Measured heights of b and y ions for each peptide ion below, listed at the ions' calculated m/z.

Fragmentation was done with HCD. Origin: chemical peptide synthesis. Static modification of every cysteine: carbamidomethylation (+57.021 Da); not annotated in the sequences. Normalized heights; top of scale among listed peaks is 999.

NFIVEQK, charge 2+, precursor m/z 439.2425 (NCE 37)
147.11:664 [y1]
262.12:295 [b2]
275.17:581 [y2]
375.20:142 [b3]
404.21:362 [y3]
503.28:999 [y4]
616.37:390 [y5]

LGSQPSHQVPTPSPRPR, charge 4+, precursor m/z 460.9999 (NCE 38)
171.11:448 [b2]
175.12:217 [y1]
258.14:38 [b3]
263.17:55 [y4²⁺]
272.17:138 [y2]
355.21:547 [y6²⁺]
405.73:127 [y7²⁺]
424.57:397 [y11³⁺]
453.58:120 [y12³⁺]
454.26:999 [y8²⁺]
485.93:276 [y13³⁺]
503.79:563 [y9²⁺]
525.33:130 [y4]
567.82:486 [y10²⁺]
576.64:44 [y16³⁺]
612.36:78 [y5]
636.35:337 [y11²⁺]
679.87:300 [y12²⁺]
707.36:75 [b14²⁺]
709.41:467 [y6]
728.39:770 [y13²⁺]
792.42:30 [y14²⁺]
810.46:75 [y7]
907.51:591 [y8]
1006.58:78 [y9]
1134.64:42 [y10]

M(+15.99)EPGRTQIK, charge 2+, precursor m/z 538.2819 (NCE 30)
147.11:292 [y1]
260.20:38 [y2]
277.09:267 [b2]
400.24:728 [y7²⁺]
408.69:133 [b7²⁺]
489.30:37 [y4]
702.43:29 [y6]
799.48:999 [y7]
816.37:165 [b7]
929.45:163 [b8]